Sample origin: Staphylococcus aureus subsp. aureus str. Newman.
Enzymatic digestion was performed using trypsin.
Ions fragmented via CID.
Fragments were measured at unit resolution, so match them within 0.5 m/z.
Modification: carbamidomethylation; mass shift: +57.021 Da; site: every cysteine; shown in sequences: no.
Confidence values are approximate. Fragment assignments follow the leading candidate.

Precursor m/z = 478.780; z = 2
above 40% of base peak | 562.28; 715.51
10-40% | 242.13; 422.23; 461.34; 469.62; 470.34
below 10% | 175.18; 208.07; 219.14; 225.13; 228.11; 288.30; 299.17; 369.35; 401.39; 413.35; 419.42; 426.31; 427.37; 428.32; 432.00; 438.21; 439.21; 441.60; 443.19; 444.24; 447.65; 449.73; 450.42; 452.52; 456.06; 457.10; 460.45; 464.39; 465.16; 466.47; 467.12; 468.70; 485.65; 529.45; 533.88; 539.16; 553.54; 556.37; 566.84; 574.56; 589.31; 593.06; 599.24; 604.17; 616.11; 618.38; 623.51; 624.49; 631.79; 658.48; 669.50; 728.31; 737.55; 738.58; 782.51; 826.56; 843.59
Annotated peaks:
288.30	y2
401.39	y3
529.45	y4
658.48	y5
715.51	y6
843.59	y7
422.23	y7++
242.13	b2
428.32	b4
556.37	b5
782.51	b7
413.35	y7-H2O++
225.13	b2-NH3
469.62	prec-H2O++
Possible peptides:
1. LQGEQLLR, probability 0.99
Monoisotopic mass: 955.5451 Da
Share of listed intensity explained: 51%
Backbone bonds with an ion: 7 of 7
Protein: Capsular polysaccharide synthesis enzyme CapF (capF, A0A0H3KDF0)
Position in protein: 108-115
Neutral mass: 955.545 Da